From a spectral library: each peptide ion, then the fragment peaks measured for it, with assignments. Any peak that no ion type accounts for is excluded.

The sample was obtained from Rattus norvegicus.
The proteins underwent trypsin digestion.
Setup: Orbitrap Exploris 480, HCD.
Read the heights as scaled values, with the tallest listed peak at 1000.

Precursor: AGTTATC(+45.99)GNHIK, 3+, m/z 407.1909
110.0713 (895) [H immonium]
129.0657 (532) [b2]
129.1020 (641) [y1-H2O]
130.0863 (616) [y1-NH3]
147.1127 (1000) [y1]
260.1983 (232) [y2]
309.1318 (182) [int GNH]
313.1486 (175) [b4-H2O]
359.1640 (173) [y6^2]
397.2517 (286) [y3]
401.1869 (147) [precursor-H2O^3]
409.6854 (306) [y7^2]
445.2052 (215) [y8^2]
486.7259 (147) [y9-H2O^2]
565.7587 (175) [y11-H2O^2]
568.3157 (523) [y5]
717.3151 (702) [y6]
801.3421 (138) [y7-NH3]
818.3634 (779) [y7]
889.4028 (358) [y8]
990.4454 (138) [y9]
Est. probability: 99%

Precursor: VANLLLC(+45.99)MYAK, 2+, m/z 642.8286
129.1025 (313) [y1-H2O]
130.0858 (233) [y1-NH3]
136.0757 (872) [Y immonium]
143.1177 (540) [a2]
147.1129 (651) [y1]
171.1129 (501) [b2]
200.1388 (265) [y2-H2O]
285.1555 (557) [b3]
661.2502 (310) [y5]
887.4178 (1000) [y7]
1000.4968 (258) [y8]
Est. probability: 99%

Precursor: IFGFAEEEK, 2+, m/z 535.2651
120.0808 (567) [F immonium]
129.1026 (53) [y1-H2O]
130.0866 (38) [y1-NH3]
147.1128 (98) [y1]
177.1021 (63) [int FG-CO]
201.0873 (30) [int AE]
205.0978 (48) [int FG]
233.1647 (677) [a2]
259.0930 (22) [int EE]
261.1603 (157) [b2]
276.1545 (53) [y2]
318.1794 (68) [b3]
330.1289 (24) [int AEE]
376.6783 (23) [y6^2]
387.1802 (55) [y3-H2O]
405.1957 (63) [y3]
478.7212 (32) [y8^2]
516.2249 (37) [y4-H2O]
605.2771 (155) [y5]
752.3479 (119) [y6]
791.3594 (28) [y7-H2O]
809.3676 (1000) [y7]
956.4261 (572) [y8]
Est. probability: 99%